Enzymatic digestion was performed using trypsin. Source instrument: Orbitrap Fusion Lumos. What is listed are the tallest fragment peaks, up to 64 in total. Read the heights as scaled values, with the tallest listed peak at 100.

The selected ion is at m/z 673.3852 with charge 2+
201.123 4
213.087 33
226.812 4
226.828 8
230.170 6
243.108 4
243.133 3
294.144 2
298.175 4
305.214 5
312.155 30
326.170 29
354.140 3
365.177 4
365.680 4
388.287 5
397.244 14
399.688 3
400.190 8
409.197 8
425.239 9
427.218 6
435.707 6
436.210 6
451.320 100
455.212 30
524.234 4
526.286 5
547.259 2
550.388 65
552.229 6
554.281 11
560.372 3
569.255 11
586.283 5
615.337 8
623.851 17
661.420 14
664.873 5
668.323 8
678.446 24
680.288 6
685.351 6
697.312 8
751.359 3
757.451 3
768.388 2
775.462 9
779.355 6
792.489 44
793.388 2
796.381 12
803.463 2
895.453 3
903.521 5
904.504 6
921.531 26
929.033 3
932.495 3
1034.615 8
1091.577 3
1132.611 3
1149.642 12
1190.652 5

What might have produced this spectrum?
1) VPDLENQVK[TMTpro]: near certain

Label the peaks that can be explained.
- 451.320: y1
- 550.388: y2
- 792.489: y4
- 213.087: int PD
- 312.155: b3
- 455.212: int PDLE
- 326.170: int PDL
- 921.531: y5
- 678.446: y3
- 623.851: y8(2+)
- 661.420: y3-NH3
- 397.244: a4
- 1149.642: y7
- 796.381: b7
- 554.281: b5
- 569.255: int PDLEN
- 425.239: b4
- 775.462: y4-NH3
- 697.312: int PDLENQ
- 615.337: y8-NH3(2+)
- 1034.615: y6
- 668.323: b6
- 779.355: b7-NH3
- 904.504: y5-NH3
- 903.521: y5-H2O
- 526.286: a5
- 305.214: whole tag
- 664.873: p-NH3(2+)
- 243.108: int NQ
- 243.133: int LE
- 1132.611: y7-NH3
- 895.453: b8
- 768.388: a7
- 294.144: b3-H2O

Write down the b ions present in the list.
b3, b4, b5, b6, b7 and b8.

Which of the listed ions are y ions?
y1, y2, y3, y4, y5, y6, y7 and y8.